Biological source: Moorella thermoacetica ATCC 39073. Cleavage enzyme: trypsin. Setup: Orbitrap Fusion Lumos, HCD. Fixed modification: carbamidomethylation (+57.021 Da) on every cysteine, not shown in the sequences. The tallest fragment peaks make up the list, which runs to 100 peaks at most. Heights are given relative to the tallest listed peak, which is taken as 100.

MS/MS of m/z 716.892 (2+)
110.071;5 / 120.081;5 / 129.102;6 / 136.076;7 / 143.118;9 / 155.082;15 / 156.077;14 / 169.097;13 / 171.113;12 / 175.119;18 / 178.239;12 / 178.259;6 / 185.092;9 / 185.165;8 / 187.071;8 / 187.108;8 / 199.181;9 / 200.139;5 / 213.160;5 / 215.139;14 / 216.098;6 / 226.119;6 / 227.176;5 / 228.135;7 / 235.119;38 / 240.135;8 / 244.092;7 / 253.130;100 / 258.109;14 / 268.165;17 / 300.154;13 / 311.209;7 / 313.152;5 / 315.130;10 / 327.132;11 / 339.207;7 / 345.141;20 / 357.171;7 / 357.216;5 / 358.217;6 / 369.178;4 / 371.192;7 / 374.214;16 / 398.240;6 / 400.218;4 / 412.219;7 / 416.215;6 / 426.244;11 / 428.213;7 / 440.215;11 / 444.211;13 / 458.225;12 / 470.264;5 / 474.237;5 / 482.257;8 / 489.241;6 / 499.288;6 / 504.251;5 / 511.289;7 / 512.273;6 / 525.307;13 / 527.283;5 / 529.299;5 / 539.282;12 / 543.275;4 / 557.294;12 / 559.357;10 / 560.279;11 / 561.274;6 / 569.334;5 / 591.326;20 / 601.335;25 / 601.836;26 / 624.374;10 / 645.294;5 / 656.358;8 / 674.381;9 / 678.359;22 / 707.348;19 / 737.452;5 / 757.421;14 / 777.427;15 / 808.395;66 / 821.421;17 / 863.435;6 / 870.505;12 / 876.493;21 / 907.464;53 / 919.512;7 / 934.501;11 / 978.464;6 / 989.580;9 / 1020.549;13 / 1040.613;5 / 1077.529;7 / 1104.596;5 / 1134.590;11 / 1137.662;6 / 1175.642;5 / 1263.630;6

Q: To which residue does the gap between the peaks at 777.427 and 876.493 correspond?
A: The match is valine (V): gap 99.066, residue mass 99.068.

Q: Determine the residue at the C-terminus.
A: Histidine, H.

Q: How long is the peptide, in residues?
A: 15 residues long.

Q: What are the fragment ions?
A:
mz,ion
110.071,immonium H
156.077,y1
169.097,b2-H2O
187.108,b2
216.098,internal SAG
226.119,internal PAG
235.119,y2-H2O
240.135,b3-H2O
253.130,y2
258.109,internal AGE
268.165,internal GIP
300.154,internal GEI
313.152,internal SPAG
345.141,internal SAGE
371.192,internal AGEI
416.215,a5
444.211,b5
529.299,a6
539.282,b6-H2O
557.294,b6
591.326,y6
656.358,b7
678.359,y7
777.427,y8
876.493,y9
989.580,y10
1175.642,y12

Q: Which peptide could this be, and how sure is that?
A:
  VSAGEIVVSPAGIPH (confidence 0.99)

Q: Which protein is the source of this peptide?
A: Cupin region (Moth_1897, Q2RH92), residues 71 to 85.

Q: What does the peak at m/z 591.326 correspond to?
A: m/z 591.326 is y6: the last 6 residues (PAGIPH), charge 1+.